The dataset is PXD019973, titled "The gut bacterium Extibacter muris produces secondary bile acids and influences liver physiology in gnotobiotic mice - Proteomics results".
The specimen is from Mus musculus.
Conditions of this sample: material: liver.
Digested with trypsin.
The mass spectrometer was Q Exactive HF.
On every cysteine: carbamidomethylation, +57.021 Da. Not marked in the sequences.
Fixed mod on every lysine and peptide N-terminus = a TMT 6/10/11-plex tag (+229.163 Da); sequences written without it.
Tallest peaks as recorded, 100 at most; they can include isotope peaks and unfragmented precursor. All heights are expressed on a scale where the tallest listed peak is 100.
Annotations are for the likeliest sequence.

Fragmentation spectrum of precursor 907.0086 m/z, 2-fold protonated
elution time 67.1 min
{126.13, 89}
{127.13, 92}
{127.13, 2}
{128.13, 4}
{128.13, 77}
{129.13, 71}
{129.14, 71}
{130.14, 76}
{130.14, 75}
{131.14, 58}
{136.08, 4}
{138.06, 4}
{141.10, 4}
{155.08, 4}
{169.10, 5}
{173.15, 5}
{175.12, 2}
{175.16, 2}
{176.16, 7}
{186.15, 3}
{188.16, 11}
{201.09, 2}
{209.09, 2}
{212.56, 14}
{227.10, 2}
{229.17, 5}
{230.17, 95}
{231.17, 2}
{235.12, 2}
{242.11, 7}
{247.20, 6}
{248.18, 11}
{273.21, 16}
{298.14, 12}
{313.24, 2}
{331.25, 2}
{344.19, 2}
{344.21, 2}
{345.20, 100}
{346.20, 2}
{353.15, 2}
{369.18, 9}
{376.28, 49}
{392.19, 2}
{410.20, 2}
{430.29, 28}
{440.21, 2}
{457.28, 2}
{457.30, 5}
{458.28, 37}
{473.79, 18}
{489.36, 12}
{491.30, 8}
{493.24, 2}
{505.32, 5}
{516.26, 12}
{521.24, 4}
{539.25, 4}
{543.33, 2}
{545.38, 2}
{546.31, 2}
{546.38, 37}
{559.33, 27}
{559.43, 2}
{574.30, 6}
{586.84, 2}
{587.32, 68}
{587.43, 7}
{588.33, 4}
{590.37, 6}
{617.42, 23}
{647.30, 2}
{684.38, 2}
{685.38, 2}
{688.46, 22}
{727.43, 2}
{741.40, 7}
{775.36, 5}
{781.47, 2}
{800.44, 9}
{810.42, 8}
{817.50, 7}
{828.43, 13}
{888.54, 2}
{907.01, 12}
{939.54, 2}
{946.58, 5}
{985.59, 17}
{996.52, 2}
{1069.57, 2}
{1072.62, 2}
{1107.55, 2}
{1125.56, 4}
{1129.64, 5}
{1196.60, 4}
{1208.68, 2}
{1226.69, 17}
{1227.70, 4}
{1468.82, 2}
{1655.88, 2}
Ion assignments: reporter ion at 126.13; reporter ion at 127.13; reporter ion at 127.13; reporter ion at 128.13; reporter ion at 128.13; reporter ion at 129.13; reporter ion at 129.14; reporter ion at 130.14; reporter ion at 130.14; reporter ion at 131.14; internal PA-CO at 141.10; internal PG at 155.08; internal PA at 169.10; internal AE at 201.09; internal EP-H2O at 209.09; internal EP at 227.10; tag ion at 230.17; tag ion M+1 at 231.17; internal PGS at 242.11; internal PAE at 298.14; b1 at 345.20; b1 M+1 at 346.20; internal PAEA at 369.18; y1 at 376.28; internal PGSPA at 410.20; a2 at 430.29; internal PAEAA at 440.21; b2 at 458.28; y2 at 489.36; internal PGSPAE at 539.25; y3 at 546.38; a3 at 559.33; b3 at 587.32; b3 M+1 at 588.33; y4 at 617.42; b4 at 684.38; b4 M+1 at 685.38; y5 at 688.46; b5 at 741.40; a6 at 800.44; b6-H2O at 810.42; y6 at 817.50; b6 at 828.43; y7 at 888.54; prec²⁺ at 907.01; y8 at 985.59; b8 at 996.52; y9 at 1072.62; b9-H2O at 1107.55; b9 at 1125.56; y10 at 1129.64; b10 at 1196.60; y11-H2O at 1208.68; y11 at 1226.69; y11 M+1 at 1227.70; y13 at 1468.82
Best candidate: DIEPGSPAEAAGLK
Certainty: 99%
Alternatives: none in contention
Modified residues: only the fixed ones
Theoretical neutral mass: 1812.0035 Da
Precursor error: -0.5 ppm
Explained intensity: 86%
Backbone bonds with an ion: 13 of 13
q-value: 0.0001
From protein: Na(+)/H(+) exchange regulatory cofactor NHE-RF3 (Pdzk1, Q9JIL4)
Position in protein: 270-283
Protein's organism: Mus musculus
Precursor neutral mass: 1812.003 Da